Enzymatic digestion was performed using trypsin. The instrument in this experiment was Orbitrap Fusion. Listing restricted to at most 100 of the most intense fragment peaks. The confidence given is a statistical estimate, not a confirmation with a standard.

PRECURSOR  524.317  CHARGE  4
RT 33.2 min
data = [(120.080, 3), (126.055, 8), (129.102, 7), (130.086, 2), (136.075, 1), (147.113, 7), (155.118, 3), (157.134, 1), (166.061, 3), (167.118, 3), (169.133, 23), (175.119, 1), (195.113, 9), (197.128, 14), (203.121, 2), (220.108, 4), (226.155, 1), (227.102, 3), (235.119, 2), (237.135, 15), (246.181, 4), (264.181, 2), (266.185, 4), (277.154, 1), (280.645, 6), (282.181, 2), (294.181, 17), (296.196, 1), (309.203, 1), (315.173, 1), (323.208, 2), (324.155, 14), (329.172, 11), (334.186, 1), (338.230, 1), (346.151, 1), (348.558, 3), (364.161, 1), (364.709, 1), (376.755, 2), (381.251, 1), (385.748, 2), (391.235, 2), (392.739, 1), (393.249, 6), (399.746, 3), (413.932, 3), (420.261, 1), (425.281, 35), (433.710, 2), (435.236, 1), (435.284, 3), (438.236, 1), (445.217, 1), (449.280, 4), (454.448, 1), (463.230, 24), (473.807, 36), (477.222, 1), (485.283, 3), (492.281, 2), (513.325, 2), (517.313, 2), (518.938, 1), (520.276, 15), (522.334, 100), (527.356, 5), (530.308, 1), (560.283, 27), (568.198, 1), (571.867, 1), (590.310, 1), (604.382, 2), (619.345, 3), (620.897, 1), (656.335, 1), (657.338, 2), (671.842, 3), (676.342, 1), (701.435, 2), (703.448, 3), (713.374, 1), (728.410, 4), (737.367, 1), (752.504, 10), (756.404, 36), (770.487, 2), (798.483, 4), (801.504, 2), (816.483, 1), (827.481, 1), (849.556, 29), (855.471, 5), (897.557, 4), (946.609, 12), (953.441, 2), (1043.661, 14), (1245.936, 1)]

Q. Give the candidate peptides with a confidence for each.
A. VHPEPPVVPVPPPPKPAIVK 99%

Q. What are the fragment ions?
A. 522.334 y10²⁺, 756.404 b7, 473.807 y9²⁺, 425.281 y8²⁺, 849.556 y8, 560.283 b5, 463.230 b4, 169.133 internal PV-CO, 294.181 internal PPV, 237.135 b2, 520.276 internal PEPPV, 324.155 internal PEP, 1043.661 y10, 197.128 internal PV, 946.609 y9, 329.172 b6²⁺, 752.504 y7, 195.113 internal PP, 129.102 y1-H2O, 147.113 y1, 280.645 b5²⁺, 393.249 internal PPVV, 527.356 y5, 855.471 b8, 728.410 a7, 246.181 y2, 167.118 internal PP-CO, 227.102 internal PE, 619.345 internal PEPPVV, 348.558 y10³⁺, 413.932 y12³⁺, 323.208 internal PPK, 130.086 y1-NH3, 391.235 internal PVPP, 376.755 y7²⁺, 517.313 internal PPPPK, 282.181 internal PAI, 657.338 b6, 235.119 internal HP, 264.181 y5²⁺, 604.382 internal PPKPAI, 226.155 internal PK, 420.261 internal PPPK, 445.217 b4-H2O, 346.151 internal HPE-H2O, 435.236 a4, 334.186 b3, 364.161 internal HPE, 571.867 y11²⁺, 827.481 a8, 381.251 internal PAIV, 296.196 internal PVV

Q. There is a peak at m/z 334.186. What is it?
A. The ion b3 accounts for m/z 334.186: the first 3 residues (VHP), charge 1+.

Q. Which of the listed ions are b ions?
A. b2, b3, b4, b5, b6, b7 and b8.

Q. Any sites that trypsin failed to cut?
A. There are none.